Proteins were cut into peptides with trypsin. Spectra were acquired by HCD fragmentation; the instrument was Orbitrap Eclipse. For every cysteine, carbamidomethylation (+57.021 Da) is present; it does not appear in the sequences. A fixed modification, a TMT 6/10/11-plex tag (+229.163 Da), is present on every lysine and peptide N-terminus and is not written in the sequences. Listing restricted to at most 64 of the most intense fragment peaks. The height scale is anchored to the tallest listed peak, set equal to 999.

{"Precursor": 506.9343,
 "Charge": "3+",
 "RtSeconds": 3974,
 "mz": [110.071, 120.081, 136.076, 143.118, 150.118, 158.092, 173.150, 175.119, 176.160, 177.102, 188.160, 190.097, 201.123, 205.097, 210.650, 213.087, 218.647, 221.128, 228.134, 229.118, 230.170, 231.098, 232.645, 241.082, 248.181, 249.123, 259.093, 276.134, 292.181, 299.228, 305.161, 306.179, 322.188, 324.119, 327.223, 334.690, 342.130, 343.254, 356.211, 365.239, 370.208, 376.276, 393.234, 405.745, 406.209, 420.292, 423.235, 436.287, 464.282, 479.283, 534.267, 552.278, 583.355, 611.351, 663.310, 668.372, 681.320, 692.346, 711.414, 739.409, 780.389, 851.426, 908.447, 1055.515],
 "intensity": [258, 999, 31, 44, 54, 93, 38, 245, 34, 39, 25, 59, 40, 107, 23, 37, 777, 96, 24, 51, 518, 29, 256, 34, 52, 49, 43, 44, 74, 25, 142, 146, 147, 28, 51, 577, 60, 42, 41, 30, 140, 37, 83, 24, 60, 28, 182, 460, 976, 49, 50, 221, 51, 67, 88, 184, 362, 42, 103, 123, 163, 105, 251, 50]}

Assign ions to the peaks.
[(175.119, "y1+"), (322.188, "y2+"), (423.235, "y3+"), (552.278, "y4+"), (681.320, "y5+"), (780.389, "y6+"), (851.426, "y7+"), (908.447, "y8+"), (1055.515, "y9+"), (327.223, "b1+"), (464.282, "b2+"), (232.645, "b2++"), (611.351, "b3+"), (306.179, "b3++"), (668.372, "b4+"), (334.690, "b4++"), (739.409, "b5+"), (370.208, "b5++"), (158.092, "y1-NH3+"), (305.161, "y2-NH3+"), (406.209, "y3-NH3+"), (534.267, "y4-H2O+"), (663.310, "y5-H2O+"), (299.228, "a1+"), (436.287, "a2+"), (583.355, "a3+"), (711.414, "a5+"), (177.102, "int(FG-CO)"), (201.123, "int(VE-CO)"), (205.097, "int(FG)"), (213.087, "int(ET-H2O)"), (221.128, "int(TF-CO)"), (228.134, "int(GAV)"), (229.118, "int(VE)"), (231.098, "int(ET)"), (241.082, "int(EE-H2O)"), (249.123, "int(TF)"), (259.093, "int(EE)"), (276.134, "int(FGA)"), (110.071, "immonium H"), (120.081, "immonium F"), (230.170, "cleaved tag")]

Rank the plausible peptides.
  PHFGAVEETFR (prob. 99%)

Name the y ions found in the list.
y1, y2, y3, y4, y5, y6, y7, y8 and y9.

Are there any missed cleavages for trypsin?
The peptide contains none.

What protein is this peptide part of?
Hydroxysteroid dehydrogenase-like protein 2 (Hsdl2, Q2TPA8), residues 377 to 387.